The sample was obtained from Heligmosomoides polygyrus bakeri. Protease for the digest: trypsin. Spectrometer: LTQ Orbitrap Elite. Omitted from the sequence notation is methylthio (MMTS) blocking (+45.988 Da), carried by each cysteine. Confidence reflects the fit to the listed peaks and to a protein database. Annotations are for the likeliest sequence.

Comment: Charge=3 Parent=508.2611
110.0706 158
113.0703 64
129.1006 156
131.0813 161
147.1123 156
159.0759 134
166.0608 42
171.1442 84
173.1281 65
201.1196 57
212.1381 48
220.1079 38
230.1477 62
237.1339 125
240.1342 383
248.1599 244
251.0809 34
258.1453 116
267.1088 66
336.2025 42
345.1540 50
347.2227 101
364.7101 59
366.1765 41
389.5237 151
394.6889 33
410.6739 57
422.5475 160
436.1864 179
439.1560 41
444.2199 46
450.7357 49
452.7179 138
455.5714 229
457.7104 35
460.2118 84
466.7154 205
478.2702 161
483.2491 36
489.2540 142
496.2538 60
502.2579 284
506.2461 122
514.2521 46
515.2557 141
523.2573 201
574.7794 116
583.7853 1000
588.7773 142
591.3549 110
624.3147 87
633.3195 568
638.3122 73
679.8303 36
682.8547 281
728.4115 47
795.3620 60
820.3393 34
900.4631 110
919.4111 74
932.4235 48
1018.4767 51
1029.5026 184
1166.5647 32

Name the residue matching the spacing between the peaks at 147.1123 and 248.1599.
Delta = 101.0476; match: threonine (T) (residue mass 101.0477).

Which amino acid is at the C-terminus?
K = lysine.

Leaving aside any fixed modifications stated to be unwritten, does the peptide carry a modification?
No modifications to list.

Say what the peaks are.
y10^2 583.7853 | y11^2 633.3195 | b3-H2O 240.1342 | precursor-H2O^3 502.2579 | y12^2 682.8547 | y2 248.1599 | y12^3 455.5714 | b9^2 466.7154 | b10^2 523.2573 | y9 1029.5026 | a2 131.0813 | y4 478.2702 | y11^3 422.5475 | immonium H 110.0706 | y1-H2O 129.1006 | y1 147.1123 | y13^3 489.2540 | b11^2 588.7773 | y9^2 515.2557 | b2 159.0759 | int(VH) 237.1339 | y9-H2O^2 506.2461 | b3 258.1453 | y10-H2O^2 574.7794 | y8 900.4631 | y5 591.3549 | y11-H2O^2 624.3147 | b12^2 638.3122 | int(HE) 267.1088 | a3 230.1477 | b8 795.3620 | y6^2 364.7101 | y8^2 450.7357 | b9 932.4235 | y6 728.4115 | b10-H2O^2 514.2521 | int(VVH) 336.2025 | int(HEGD) 439.1560 | int(VHE) 366.1765 | b13-H2O^2 679.8303 | b9-H2O^2 457.7104 | y10 1166.5647

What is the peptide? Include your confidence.
GTVVHEGDHLMVTK (prob. 99%)